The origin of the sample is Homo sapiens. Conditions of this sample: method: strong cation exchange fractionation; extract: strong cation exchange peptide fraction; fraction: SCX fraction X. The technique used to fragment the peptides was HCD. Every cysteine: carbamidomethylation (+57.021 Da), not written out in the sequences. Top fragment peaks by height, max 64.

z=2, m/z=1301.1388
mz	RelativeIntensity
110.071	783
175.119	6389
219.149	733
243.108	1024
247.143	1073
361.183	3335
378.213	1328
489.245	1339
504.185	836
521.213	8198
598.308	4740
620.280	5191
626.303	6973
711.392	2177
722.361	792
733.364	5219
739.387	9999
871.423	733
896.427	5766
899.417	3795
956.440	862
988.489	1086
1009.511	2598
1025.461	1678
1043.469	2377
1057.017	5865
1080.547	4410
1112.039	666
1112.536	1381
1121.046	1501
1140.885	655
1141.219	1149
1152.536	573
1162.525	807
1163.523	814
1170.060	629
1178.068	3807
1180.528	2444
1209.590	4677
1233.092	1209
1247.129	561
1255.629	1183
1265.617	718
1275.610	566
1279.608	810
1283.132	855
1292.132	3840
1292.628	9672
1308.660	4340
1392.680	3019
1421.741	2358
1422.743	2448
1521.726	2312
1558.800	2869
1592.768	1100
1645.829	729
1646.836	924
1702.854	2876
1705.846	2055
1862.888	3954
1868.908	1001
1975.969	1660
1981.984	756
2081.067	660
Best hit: FVNQHLCGSHLVEALYLVCGER
Match probability: 0.99
Modified residues: only the fixed ones
Elemental formula: C114H177N33O33S2
Calculated mass: 2600.2628 Da
Error: +0.1 ppm
Share of listed intensity explained: 94%
Bond coverage: 19 of 21
Observed mass: 2600.263 Da
Residues whose order the peaks leave open: F1-V2, G20-E21
Fragment annotation: 175.119 y1, 521.213 y4, 620.280 y5, 733.364 y6, 896.427 y7, 1009.511 y8, 1080.547 y9, 1209.590 y10, 1308.660 y11, 1421.741 y12, 1558.800 y13, 1645.829 y14, 1702.854 y15, 1862.888 y16, 1975.969 y17, 988.489 y17^2+, 1057.017 y18^2+, 1178.068 y20^2+, 247.143 b2, 361.183 b3, 489.245 b4, 626.303 b5, 739.387 b6, 899.417 b7, 956.440 b8, 1043.469 b9, 1180.528 b10, 1392.680 b12, 1521.726 b13, 1592.768 b14, 1705.846 b15, 1868.908 b16, 1981.984 b17, 2081.067 b18, 1121.046 b19^2+, 504.185 y4-NH3, 722.361 b6-NH3, 1025.461 b9-H2O, 1162.525 b10-H2O, 1275.610 b11-H2O, 1112.039 b19-H2O^2+, 1112.536 b19-NH3^2+, 219.149 a2, 598.308 a5, 711.392 a6, 871.423 a7, 1152.536 a10, 1292.132 precursor-H2O^2+, 1292.628 precursor-NH3^2+, 243.108 NQ internal, 110.071 immonium H, 1163.523 b10-H2O iso1, 1422.743 y12 iso1, 1646.836 y14 iso1